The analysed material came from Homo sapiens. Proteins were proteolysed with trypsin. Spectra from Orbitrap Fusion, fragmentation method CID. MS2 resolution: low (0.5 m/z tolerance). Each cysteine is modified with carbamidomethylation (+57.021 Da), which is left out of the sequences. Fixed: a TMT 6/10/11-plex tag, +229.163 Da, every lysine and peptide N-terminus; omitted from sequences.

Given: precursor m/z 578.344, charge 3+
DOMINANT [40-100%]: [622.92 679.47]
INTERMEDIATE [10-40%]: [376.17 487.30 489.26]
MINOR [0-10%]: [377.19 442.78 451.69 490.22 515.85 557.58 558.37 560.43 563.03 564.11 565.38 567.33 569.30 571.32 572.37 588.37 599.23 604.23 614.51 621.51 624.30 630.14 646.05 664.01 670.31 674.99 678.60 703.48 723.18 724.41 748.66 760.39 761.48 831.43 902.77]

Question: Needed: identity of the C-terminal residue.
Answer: K (lysine).

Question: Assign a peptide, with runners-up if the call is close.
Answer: TISQATAAGDVIK (99%)

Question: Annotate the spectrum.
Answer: {"376.17": "y1", "489.26": "y2", "588.37": "y3", "703.48": "y4", "760.39": "y5", "487.30": "b8 2+", "515.85": "b9 2+", "622.92": "b11 2+", "679.47": "b12 2+", "377.19": "y1 13C", "490.22": "y2 13C", "761.48": "y5 13C"}

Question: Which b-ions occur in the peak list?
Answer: b8, b9, b11 and b12.